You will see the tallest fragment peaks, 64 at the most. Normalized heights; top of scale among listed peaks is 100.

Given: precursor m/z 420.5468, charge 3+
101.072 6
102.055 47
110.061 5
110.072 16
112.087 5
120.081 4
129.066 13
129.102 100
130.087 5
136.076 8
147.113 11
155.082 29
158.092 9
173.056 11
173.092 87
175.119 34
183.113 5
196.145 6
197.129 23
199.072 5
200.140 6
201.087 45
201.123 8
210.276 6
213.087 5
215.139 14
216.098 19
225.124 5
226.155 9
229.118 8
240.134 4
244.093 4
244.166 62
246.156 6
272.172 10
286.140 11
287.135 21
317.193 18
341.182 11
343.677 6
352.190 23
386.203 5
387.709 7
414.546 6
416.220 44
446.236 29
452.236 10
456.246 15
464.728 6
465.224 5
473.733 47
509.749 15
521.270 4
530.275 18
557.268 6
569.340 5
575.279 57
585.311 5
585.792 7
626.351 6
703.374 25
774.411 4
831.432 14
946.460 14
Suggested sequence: AEIDGAKEEAAR, 99%
Mods: none; Elemental formula: C51H86N16O21; Monoisotopic mass: 1258.6153 Da; Share of listed intensity explained: 59%
What each peak is: 175.119 [y1 +R]; 246.156 [y2 +A]; 317.193 [y3 +A]; 446.236 [y4 +E]; 575.279 [y5 +E]; 703.374 [y6 +K]; 352.190 [y6++]; 774.411 [y7 +A]; 387.709 [y7++]; 831.432 [y8 +G]; 416.220 [y8++]; 946.460 [y9 +D]; 473.733 [y9++]; 530.275 [y10++ +I]; 201.087 [b2 +AE]; 158.092 [y1-NH3]; 557.268 [y5-H2O]; 343.677 [y6-NH3++]; 464.728 [y9-H2O++]; 465.224 [y9-NH3++]; 521.270 [y10-H2O++]; 585.792 [y11-H2O++]; 173.092 [a2]; 414.546 [p-H2O+++]; 101.072 [int. GA-CO]; 129.066 [int. GA]; 173.056 [int. DG]; 200.140 [int. AK]; 201.123 [int. ID-CO]; 229.118 [int. ID]; 244.093 [int. DGA]; 286.140 [int. IDG]; 102.055 [E immonium]; 112.087 [R-NH3 immonium]
Probable second peptide in the scan: TNAVPDPK (2+, m/z 421.23): 147.113 [y1]; 216.098 [b2]; 244.166 [y2]; 287.135 [b3]; 386.203 [b4]; 456.246 [y4]; 626.351 [y6]

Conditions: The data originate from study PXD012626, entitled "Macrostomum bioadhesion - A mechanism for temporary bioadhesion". The biological material was derived from Macrostomum lignano. Recorded for this sample: strain: DV1. Digestion: trypsin. The peptide ions were fragmented by HCD; the mass spectrometer was Q Exactive.